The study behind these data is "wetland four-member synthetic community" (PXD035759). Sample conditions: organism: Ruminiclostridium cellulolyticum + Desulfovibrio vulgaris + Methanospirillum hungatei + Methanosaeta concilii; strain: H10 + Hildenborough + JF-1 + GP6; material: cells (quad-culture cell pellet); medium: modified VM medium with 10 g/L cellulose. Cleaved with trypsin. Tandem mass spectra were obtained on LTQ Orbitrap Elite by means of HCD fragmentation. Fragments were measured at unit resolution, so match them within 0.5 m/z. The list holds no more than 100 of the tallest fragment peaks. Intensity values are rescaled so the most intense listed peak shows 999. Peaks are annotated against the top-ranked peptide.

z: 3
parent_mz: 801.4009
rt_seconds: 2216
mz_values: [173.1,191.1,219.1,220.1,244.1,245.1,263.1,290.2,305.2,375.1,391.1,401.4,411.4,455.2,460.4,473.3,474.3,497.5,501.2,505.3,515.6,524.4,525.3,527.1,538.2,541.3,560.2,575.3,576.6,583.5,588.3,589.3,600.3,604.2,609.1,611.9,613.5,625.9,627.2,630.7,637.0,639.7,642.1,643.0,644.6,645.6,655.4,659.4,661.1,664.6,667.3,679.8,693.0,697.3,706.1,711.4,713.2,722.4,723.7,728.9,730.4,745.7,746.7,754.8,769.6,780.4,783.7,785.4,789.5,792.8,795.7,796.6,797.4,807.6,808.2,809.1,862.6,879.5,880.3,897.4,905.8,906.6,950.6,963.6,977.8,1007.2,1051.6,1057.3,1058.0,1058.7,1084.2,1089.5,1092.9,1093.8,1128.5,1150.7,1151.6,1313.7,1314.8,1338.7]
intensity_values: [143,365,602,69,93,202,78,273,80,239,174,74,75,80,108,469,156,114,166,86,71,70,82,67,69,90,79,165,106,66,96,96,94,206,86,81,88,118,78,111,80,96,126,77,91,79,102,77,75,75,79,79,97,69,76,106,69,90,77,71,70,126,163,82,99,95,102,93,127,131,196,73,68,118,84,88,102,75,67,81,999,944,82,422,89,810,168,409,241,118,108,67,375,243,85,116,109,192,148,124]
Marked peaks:
mz,ion
305.2,y3
473.3,y5
588.3,y6
879.5,y8
950.6,y9
1051.6,y10
1150.7,y11
1313.7,y12
807.6,y15^2+
905.8,y17^2+
1057.3,y20^2+
1092.9,y21^2+
219.1,b2
290.2,b3
391.1,b4
789.5,b8
1089.5,b11
455.2,y5-H2O
575.3,b6-H2O
667.3,b13-H2O^2+
191.1,a2
1128.5,b22^2+ or y22^2+
795.7,p-H2O^3+
474.3,y5 13C
1314.8,y12 13C
Likeliest peptide: FAATSN[Deamidated]PVSNVYVTAYKDPATGK
Confidence: leaning
Alternative assignments: FAATSNPVSN[Deamidated]VYVTAYKDPATGK (doubtful)
These differ only in where the modification sits.
Source protein: cellulase (Ccel_0649, B8I7A6) | Location: 370-392 | Species: Ruminiclostridium cellulolyticum